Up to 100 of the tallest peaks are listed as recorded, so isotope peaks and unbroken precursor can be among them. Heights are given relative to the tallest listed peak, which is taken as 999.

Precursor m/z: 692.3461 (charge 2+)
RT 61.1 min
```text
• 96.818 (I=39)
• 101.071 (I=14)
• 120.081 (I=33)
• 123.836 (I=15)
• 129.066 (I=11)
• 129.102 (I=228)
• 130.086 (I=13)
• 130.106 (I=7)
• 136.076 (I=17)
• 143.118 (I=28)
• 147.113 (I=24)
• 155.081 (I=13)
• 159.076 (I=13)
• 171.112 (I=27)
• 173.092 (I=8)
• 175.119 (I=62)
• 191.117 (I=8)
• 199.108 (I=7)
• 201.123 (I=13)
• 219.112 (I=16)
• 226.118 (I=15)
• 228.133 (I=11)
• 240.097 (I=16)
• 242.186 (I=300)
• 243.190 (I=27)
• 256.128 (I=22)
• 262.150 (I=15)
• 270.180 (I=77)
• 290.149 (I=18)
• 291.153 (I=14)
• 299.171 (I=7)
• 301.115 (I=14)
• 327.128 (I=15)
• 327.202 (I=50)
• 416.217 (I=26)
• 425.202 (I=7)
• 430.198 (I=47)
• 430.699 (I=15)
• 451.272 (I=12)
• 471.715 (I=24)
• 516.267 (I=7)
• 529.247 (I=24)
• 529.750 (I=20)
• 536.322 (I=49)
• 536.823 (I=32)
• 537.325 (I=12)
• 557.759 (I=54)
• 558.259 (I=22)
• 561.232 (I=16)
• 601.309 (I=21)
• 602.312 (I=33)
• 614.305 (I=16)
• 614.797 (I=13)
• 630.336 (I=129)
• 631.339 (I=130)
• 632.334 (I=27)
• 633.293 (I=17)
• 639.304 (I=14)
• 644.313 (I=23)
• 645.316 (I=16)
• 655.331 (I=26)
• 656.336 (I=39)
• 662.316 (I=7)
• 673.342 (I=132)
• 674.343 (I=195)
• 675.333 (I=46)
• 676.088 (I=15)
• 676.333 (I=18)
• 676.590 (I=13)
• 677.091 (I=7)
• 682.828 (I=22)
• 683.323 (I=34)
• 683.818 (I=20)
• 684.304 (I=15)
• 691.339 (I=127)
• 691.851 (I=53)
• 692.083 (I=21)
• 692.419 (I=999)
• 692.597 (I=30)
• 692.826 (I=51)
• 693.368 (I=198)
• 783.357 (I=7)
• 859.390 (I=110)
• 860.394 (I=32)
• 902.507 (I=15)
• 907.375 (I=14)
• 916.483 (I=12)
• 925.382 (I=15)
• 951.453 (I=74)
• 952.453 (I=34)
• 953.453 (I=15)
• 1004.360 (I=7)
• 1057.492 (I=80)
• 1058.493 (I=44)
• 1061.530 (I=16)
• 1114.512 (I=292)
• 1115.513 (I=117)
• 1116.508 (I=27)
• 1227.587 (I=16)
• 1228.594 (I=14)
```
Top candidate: (+57.02)-VLGPTPEQQSDR
Assignment confidence: 0.60
Peak assignments:
| m/z | ion |
|---|---|
| 242.186 | a_2 |
| 1114.512 | y_10 |
| 129.102 | a_1 |
| 1115.513 | y_10+i |
| 859.390 | y_7 |
| 1057.492 | y_9 |
| 270.180 | b_2 |
| 175.119 | y_1 |
| 557.759 | y_10²⁺ |
| 327.202 | b_3 |
| 430.198 | y_7²⁺ |
| 1058.493 | y_9+i |
| 860.394 | y_7+i |
| 143.118 | internal-LG-CO |
| 171.112 | internal-LG |
| 1116.508 | y_10+2i |
| 243.190 | a_2+i |
| 471.715 | y_8-H2O²⁺ |
| 529.247 | y_9²⁺ |
| 558.259 | y_10²⁺+i |
| 256.128 | internal-GPT |
| 529.750 | y_9²⁺+i |
| 290.149 | y_2 |
| 633.293 | y_5 |
| 1227.587 | y_11 |
| 614.305 | y_11²⁺ |
| 430.699 | y_7²⁺+i |
| 101.071 | Q immonium |
| 1228.594 | y_11+i |
| 155.081 | internal-GP |
| 130.106 | a_1+i |
| 199.108 | internal-PT |
| 425.202 | internal-PTPE |

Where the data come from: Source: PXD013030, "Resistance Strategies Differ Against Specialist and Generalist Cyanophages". The sample: organism: Synechococcus; treatment: cyanophage infection. Digestion was done with trypsin. Acquisition details: instrument Q Exactive, fragmentation HCD.